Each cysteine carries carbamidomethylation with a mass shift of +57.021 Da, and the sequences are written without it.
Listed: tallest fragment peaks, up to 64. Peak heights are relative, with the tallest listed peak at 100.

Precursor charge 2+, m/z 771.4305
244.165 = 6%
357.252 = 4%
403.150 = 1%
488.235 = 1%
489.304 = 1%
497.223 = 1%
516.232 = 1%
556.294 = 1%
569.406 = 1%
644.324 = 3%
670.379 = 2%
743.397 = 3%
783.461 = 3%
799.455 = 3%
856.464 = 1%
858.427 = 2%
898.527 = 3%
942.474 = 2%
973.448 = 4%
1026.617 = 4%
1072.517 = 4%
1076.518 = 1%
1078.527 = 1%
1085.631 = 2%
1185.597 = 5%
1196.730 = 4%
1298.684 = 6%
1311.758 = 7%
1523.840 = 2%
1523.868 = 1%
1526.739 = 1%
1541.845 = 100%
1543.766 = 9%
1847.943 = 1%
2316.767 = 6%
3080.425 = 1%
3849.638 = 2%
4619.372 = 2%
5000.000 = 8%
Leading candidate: TEDGLKVDDVILPK - very strong, 99%
Formula: C68H116N16O24 | Theoretical neutral mass: 1540.8348 Da | Explained intensity: 77% | Bond coverage: 11 of 13 | Measured neutral mass: 1540.846 Da | Stretches of unproven order: T1-E2, P13-K14
Annotated peaks:
244.165 = 6% [y2]
357.252 = 4% [y3]
403.150 = 1% [b4]
488.235 = 1% [a5]
489.304 = 1% [?]
497.223 = 1% [?]
516.232 = 1% [b5]
556.294 = 1% [?]
569.406 = 1% [y5]
644.324 = 3% [b6]
670.379 = 2% [?]
743.397 = 3% [b7]
783.461 = 3% [?]
799.455 = 3% [y7]
856.464 = 1% [?]
858.427 = 2% [b8]
898.527 = 3% [y8]
942.474 = 2% [?]
973.448 = 4% [b9]
1026.617 = 4% [y9]
1072.517 = 4% [b10]
1076.518 = 1% [?]
1078.527 = 1% [?]
1085.631 = 2% [?]
1185.597 = 5% [b11]
1196.730 = 4% [y11]
1298.684 = 6% [b12]
1311.758 = 7% [y12]
1523.840 = 2% [?]
1523.868 = 1% [?]
1526.739 = 1% [?]
1541.845 = 100% [precursor]
1543.766 = 9% [?]
1847.943 = 1% [?]
2316.767 = 6% [?]
3080.425 = 1% [?]
3849.638 = 2% [?]
4619.372 = 2% [?]
5000.000 = 8% [?]

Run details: In terms of species, the sample is from Adineta vaga. Recorded for this sample: material: whole animal soluble protein extract. Digestion protease: trypsin. Spectra from timsTOF Pro.